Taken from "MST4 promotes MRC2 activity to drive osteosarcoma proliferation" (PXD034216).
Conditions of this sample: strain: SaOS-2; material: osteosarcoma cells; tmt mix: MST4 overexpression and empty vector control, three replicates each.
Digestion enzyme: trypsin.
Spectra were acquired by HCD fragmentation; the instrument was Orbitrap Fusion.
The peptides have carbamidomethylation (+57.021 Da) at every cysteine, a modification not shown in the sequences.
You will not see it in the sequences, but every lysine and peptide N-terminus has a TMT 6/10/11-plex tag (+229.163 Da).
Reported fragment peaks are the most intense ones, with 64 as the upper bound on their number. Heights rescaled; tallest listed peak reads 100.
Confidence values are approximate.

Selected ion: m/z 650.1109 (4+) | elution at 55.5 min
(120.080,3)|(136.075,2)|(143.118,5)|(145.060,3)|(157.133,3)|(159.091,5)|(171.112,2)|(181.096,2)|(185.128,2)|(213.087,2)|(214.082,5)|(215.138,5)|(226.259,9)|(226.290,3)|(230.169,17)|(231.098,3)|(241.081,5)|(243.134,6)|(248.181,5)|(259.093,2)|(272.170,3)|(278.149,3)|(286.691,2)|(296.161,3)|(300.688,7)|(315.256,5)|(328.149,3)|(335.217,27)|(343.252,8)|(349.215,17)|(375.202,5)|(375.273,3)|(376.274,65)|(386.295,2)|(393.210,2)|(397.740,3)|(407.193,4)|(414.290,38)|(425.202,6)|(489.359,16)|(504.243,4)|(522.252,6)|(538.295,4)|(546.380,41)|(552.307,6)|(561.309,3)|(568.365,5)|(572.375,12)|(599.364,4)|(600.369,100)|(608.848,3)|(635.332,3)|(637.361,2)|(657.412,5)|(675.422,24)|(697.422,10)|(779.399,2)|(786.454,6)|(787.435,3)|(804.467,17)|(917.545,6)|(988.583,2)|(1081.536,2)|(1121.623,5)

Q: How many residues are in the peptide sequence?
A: Residues: 21.

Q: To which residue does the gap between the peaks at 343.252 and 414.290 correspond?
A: Taking the difference yields 71.038, in agreement with alanine (A), residue mass 71.037.

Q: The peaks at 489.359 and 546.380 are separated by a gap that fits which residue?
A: The gap equals 57.021 and corresponds to glycine (G), which has a residue mass of 57.021.

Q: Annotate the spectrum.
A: 376.274: y1 +K | 489.359: y2 +I | 546.380: y3 +G | 675.422: y4 +E | 804.467: y5 +E | 917.545: y6 +L | 988.583: y7 +A | 343.252: b1 +I | 414.290: b2 +A | 600.369: b3 +W | 697.422: b4 +P | 1121.623: b8 | 657.412: y4-H2O | 786.454: y5-H2O | 787.435: y5-NH3 | 315.256: a1 | 386.295: a2 | 572.375: a3 | 143.118: internal-LG-CO | 145.060: internal-GS | 157.133: internal-AL-CO | 171.112: internal-LG | 185.128: internal-AL | 213.087: internal-TE-H2O | 215.138: internal-EL-CO | 231.098: internal-TE | 241.081: internal-EE-H2O | 243.134: internal-EL | 259.093: internal-EE | 278.149: internal-PPT-H2O | 296.161: internal-PPT | 328.149: internal-PTE | 393.210: internal-PPPT | 425.202: internal-PPTE | 522.252: internal-PPPTE | 159.091: imm(W) | 230.169: cleaved tag

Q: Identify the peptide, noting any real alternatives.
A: IAWPPPTELGSSGSALEEGIK
Certainty: 99%